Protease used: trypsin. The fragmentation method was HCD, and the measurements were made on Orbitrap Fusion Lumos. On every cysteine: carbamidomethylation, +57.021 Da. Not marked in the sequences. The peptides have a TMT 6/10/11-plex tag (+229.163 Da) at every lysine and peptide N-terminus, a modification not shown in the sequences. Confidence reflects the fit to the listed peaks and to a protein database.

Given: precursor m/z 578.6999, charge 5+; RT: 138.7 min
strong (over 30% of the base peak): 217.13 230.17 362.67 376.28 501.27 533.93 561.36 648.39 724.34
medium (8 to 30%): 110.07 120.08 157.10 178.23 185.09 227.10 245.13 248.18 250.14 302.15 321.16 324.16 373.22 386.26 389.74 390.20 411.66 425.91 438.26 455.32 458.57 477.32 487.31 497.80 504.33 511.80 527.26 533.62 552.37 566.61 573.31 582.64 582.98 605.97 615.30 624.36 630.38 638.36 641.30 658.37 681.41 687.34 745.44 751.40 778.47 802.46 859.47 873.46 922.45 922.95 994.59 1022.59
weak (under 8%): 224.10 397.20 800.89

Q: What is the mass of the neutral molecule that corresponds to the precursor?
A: Result 2888.463 Da; calc: (m/z − 1.00728) × 5.

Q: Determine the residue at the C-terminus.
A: It is lysine (K).

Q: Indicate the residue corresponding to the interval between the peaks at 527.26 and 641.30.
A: The gap amounts to 114.04; the matching residue is asparagine (N) at residue mass 114.04.

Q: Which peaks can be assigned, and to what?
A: {"imm. H": 110.07, "imm. F": 120.08, "internal PS-CO": 157.10, "internal PS": 185.09, "internal PF-CO": 217.13, "internal PE": 227.10, "intact tag": 230.17, "internal PF": 245.13, "internal PFG": 302.15, "b3++": 321.16, "internal PEP": 324.16, "b4-H3PO4++": 362.67, "y5++": 373.22, "y1": 376.28, "b1": 390.20, "b4++": 411.66, "internal PK": 455.32, "b7+++": 458.57, "y2-NH3": 487.31, "y2": 504.33, "b2": 527.26, "b9+++": 533.93, "internal PPK": 552.37, "y3": 561.36, "b11+++": 615.30, "y4-H2O": 630.38, "b7-H3PO4++": 638.36, "b3": 641.30, "y4": 648.39, "internal PKPE": 681.41, "b7++": 687.34, "b4-H3PO4": 724.34, "y5": 745.44, "b9-H3PO4++": 751.40, "internal PPKPE": 778.47, "y6": 802.46, "b11-H3PO4++": 873.46, "b11++": 922.45, "b11++ isotope": 922.95}

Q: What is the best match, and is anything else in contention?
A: CHNT[Phospho]PPKPEPFPFGPSGQK
Estimated probability: 99%
Competing matches: none

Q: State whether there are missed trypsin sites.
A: No missed cleavages.